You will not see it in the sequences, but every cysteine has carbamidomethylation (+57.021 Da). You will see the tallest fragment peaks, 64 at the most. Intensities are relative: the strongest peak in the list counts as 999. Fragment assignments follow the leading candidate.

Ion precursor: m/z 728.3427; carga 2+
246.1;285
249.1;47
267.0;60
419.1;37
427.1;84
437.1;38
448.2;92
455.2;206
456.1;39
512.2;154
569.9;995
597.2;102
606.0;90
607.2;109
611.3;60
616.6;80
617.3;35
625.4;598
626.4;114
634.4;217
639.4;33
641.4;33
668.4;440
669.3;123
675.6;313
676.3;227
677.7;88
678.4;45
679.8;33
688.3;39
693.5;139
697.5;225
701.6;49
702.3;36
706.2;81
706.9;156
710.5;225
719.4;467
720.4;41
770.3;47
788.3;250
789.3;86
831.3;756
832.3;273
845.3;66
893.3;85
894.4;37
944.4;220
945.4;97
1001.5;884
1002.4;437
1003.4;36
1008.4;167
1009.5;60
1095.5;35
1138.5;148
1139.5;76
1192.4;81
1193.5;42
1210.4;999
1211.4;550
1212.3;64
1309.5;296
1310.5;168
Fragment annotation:
y2: 246.1
a4: 427.1
b4-H2O: 437.1
y4: 448.2
b4: 455.2
b4 13C: 456.1
b5: 512.2
y10²⁺: 569.9
a6: 597.2
b6-H2O: 607.2
y5: 611.3
b6 or y11-H2O²⁺: 625.4
y11²⁺: 634.4
y6: 668.4
y6 13C: 669.3
y12²⁺: 677.7
prec-H2O²⁺: 719.4
b7-H2O: 770.3
b7: 788.3
b7 13C: 789.3
y7: 831.3
y7 13C: 832.3
b8: 845.3
y8: 944.4
y8 13C: 945.4
y9: 1001.5
y9 13C: 1002.4
b9: 1008.4
b9 13C: 1009.5
b10: 1095.5
y10: 1138.5
y10 13C: 1139.5
b11-H2O: 1192.4
b11-H2O 13C: 1193.5
b11: 1210.4
b11 13C: 1211.4
b12: 1309.5
b12 13C: 1310.5
ID: TSEHGIYGYSDVK (confidence 0.99)
Modified residues: none
Elemental formula: C64H94N16O23
Explained intensity: 81%
Cleavages seen: 12 of 12
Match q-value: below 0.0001
Neutral mass: 1454.671 Da
Order not shown by the fragments: none

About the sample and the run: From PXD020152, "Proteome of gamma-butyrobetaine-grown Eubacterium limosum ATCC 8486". The biological material was derived from Eubacterium limosum. The sample: strain: ATCC 8486; genome: CP019962.1; material: cells; treatment: gamma-butyrobetaine as growth substrate; dose: 50 mM; medium: defined anaerobic low salt medium. Cleaved with trypsin. Which instrument? Orbitrap Fusion. Fragment m/z values are accurate only to about 0.5.